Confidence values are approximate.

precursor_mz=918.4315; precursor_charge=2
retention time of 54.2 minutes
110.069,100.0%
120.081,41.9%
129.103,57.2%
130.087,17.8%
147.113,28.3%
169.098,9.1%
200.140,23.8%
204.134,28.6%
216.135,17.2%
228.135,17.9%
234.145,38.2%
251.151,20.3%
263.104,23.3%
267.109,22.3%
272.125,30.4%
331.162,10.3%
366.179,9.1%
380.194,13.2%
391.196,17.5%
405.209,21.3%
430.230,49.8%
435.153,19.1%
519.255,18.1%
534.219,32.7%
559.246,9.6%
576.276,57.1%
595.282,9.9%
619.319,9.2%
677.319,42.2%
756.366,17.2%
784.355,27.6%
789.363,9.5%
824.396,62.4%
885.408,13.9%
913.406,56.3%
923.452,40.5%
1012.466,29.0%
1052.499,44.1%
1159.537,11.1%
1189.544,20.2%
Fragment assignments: 110.069 immonium H | 824.396 y9 | 129.103 a2 | 576.276 y7 | 913.406 b8 | 1052.499 y11 | 677.319 y8 | 120.081 immonium F | 923.452 y10 | 234.145 y2 | 534.219 b5 | 272.125 b3 | 1012.466 b9 | 147.113 y1 | 784.355 b7 | 263.104 int DF | 267.109 int HE | 405.209 y4 | 251.151 int LH | 1189.544 y12 | 435.153 int GDFD | 519.255 y6 | 130.087 y1-NH3 | 216.135 y2-H2O | 756.366 a7 | 885.408 a8 | 380.194 int LHE | 1159.537 b10 | 331.162 y3-NH3 | 595.282 y12^2 | 559.246 y7-NH3 | 366.179 int DLH
First choice: VGDFDLHEVFTGGGGNSK
Conf.: 99%
Calculated mass: 1834.8486 Da; Precursor mass error: -0.1 ppm; Explained intensity: 85%; Backbone bonds with an ion: 12 of 17; Precursor neutral mass: 1834.848 Da; Order not shown by the fragments: V1-D3, F4-D5, G15-N16

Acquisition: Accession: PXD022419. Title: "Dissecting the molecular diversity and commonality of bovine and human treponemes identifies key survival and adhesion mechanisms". Proteins were digested with trypsin. Instrument | Q Exactive.